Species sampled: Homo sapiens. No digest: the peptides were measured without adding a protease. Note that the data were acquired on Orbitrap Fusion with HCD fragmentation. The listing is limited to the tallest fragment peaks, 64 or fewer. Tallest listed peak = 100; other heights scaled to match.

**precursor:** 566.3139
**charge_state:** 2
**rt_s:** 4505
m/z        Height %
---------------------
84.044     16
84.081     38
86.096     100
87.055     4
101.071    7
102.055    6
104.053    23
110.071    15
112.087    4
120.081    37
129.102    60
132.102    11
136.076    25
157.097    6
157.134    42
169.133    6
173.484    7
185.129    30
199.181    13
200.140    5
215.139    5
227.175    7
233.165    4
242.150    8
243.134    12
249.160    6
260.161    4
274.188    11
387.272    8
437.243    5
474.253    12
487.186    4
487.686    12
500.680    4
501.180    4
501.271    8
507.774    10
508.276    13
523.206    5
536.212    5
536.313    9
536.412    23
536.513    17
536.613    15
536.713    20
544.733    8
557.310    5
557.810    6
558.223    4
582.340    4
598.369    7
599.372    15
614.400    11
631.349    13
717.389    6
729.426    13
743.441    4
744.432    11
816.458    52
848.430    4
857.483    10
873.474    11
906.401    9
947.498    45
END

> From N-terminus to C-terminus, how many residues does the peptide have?
10 residues.

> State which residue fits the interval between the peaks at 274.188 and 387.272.
Spacing 113.084 -> leucine or isoleucine (L/I), residue mass 113.084.

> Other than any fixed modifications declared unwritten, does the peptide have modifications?
No, nothing to report.

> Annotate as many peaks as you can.
274.188 -> y2 +RV | 387.272 -> y3 +L | 614.400 -> y5 +NL | 729.426 -> y6 +D | 816.458 -> y7 +S | 947.498 -> y8 +M | 474.253 -> y8++ | 185.129 -> b2 +AL | 507.774 -> b9++ | 157.134 -> a2 | 557.310 -> p-H2O++ | 86.096 -> Imm-L/I | 87.055 -> Imm-N | 104.053 -> Imm-M | 112.087 -> Imm-R-NH3 | 557.810 -> p-H2O++ 13C

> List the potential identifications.
* ALMSDNLLRV | very high, 99%

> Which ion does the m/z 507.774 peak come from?
The signal at m/z 507.774 is annotated b9++: the first 9 residues (ALMSDNLLR), charge 2+.

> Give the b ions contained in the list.
b2 and b9.